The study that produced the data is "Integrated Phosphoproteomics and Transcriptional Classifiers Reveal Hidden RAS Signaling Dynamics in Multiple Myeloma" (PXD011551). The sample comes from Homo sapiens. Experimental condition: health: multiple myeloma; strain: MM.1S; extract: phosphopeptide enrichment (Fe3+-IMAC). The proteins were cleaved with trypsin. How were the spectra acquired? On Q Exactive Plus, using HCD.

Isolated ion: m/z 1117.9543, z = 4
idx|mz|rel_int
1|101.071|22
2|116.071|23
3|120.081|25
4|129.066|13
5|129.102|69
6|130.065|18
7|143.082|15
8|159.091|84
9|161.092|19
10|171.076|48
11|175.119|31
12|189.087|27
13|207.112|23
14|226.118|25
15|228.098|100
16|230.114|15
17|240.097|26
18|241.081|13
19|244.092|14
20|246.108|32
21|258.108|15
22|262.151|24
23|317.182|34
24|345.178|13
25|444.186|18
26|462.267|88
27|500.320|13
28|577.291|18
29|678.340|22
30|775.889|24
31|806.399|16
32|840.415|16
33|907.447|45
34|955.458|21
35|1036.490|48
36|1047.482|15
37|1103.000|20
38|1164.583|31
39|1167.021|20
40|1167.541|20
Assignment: STGVSFWTQDS(+79.97)DENEQEQQS(+79.97)DTEEGSNKKETQTDSISR via the M+1 peak (35%); or STGVSFWT(+79.97)QDSDENEQEQQS(+79.97)DTEEGSNKKETQTDSISR via the M+1 peak (25%); or STGVS(+79.97)FWTQDSDENEQEQQS(+79.97)DTEEGSNKKETQTDSISR via the M+1 peak (10%)
The fragments leave the site open.
Observed mass: 4467.788 Da (M+1 peak)
Matched peaks, taking the likeliest candidate: b3-18 (228.10); y4 (462.27); imm W (159.09); y9 (1036.49); b2-18 (171.08); y8 (907.45); a4 (317.18); b3 (246.11); y1 (175.12); y10 (1164.58); b2 (189.09); int(EQ-18) (240.10); imm F (120.08); y2 (262.15); y14^2+ (775.89); y6 (678.34); imm Q (101.07); y17^2+ (955.46); a2 (161.09); y5 (577.29); y7 (806.40); y15^2+ (840.42); int(TQ) (230.11); y19-98^2+ (1047.48); int(EQ) (258.11); int(QD) (244.09); b4 (345.18)